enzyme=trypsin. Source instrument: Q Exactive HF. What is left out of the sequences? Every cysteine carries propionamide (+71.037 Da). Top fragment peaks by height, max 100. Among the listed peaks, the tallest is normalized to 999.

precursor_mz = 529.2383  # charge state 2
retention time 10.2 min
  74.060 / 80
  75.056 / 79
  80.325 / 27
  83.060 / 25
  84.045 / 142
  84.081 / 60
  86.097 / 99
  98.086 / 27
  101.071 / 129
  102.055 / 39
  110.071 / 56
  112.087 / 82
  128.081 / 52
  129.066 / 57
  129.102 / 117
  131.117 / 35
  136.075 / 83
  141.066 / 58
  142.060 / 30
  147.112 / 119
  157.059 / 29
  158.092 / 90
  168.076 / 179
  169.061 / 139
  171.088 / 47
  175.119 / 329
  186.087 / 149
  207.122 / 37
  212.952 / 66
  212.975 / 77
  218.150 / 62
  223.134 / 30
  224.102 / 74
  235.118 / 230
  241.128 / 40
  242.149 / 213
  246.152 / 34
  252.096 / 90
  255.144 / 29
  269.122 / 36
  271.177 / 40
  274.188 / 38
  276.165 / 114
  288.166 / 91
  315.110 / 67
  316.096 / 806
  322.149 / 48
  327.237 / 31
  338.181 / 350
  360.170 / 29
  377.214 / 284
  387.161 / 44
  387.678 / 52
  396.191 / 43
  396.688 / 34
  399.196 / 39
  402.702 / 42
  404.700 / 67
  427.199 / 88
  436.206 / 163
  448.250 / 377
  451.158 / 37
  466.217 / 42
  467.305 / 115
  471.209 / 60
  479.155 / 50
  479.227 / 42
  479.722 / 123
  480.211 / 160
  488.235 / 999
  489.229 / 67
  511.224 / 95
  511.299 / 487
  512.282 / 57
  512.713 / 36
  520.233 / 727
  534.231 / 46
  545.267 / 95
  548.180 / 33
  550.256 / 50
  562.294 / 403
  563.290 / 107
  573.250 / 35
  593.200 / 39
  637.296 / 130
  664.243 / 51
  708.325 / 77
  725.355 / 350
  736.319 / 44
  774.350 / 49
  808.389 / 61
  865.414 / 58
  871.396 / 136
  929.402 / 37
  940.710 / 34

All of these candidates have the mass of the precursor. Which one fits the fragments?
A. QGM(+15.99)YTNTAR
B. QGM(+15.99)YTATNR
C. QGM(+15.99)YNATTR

Result: C, QGM(+15.99)YNATTR. In terms of matched b and y ions, the counts are 6 for A, 5 for B and 8 for C.

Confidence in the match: confident
Peak labels: 175.119 = y1 | 276.165 = y2 | 377.214 = y3 | 448.250 = y4 | 562.294 = y5 | 725.355 = y6 | 929.402 = y8 | 186.087 = b2 | 545.267 = y5-17 | 708.325 = y6-17 | 808.389 = y7-64 | 865.414 = y8-64 | 168.076 = b2-18 | 169.061 = b2-17 | 269.122 = b3-64 | 315.110 = b3-18 | 316.096 = b3-17 | 479.155 = b4-17 | 593.200 = b5-17 | 664.243 = b6-17 | 101.071 = a1 | 158.092 = a2 | 520.233 = prec-18^2 | 74.060 = immonium T | 84.045 = immonium Q-17 | 112.087 = immonium R-17 | 136.075 = immonium Y